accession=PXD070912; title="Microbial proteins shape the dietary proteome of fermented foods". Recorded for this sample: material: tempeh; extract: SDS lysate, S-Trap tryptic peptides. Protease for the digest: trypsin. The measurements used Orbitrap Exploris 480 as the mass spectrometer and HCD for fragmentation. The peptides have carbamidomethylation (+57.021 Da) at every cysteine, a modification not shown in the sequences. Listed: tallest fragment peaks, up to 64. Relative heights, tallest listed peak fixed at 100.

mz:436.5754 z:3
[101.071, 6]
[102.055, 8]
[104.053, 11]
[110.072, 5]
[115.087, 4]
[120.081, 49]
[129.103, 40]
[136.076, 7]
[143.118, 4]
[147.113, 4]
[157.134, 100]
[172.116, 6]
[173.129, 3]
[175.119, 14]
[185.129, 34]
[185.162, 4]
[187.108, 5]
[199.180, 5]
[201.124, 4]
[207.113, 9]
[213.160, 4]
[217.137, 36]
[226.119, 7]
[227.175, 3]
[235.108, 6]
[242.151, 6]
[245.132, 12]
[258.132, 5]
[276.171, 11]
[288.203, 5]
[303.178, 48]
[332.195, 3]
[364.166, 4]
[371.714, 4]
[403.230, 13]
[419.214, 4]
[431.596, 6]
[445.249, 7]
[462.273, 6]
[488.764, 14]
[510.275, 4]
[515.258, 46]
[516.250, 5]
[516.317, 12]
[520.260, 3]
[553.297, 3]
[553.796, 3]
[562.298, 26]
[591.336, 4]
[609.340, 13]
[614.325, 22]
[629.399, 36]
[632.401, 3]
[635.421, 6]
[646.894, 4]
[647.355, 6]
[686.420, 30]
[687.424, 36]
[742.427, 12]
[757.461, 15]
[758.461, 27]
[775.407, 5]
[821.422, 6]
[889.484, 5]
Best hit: AIFSFKVPDQR (0.99)
Calculated monoisotopic mass: 1306.7034 Da
Share of listed intensity explained: 51%
Bonds covered: 8 of 10
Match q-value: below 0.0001
Neutral mass: 1306.704 Da
Matched peaks: imm(Q) = 101.071, imm(F) = 120.081, a2 = 157.134, y1 = 175.119, b2 = 185.129, FS-CO internal = 207.113, FS internal = 235.108, y4++ = 258.132, FK internal = 276.171, y2 = 303.178, b3 = 332.195, y6++ = 371.714, y7++ = 445.249, SFKV internal = 462.273, y8++ = 488.764, y4 = 515.258, y9-H2O++ = 553.297, y9-H2O++ M+1 = 553.796, y9++ = 562.298, y5 = 614.325, y6 = 742.427, y7 = 889.484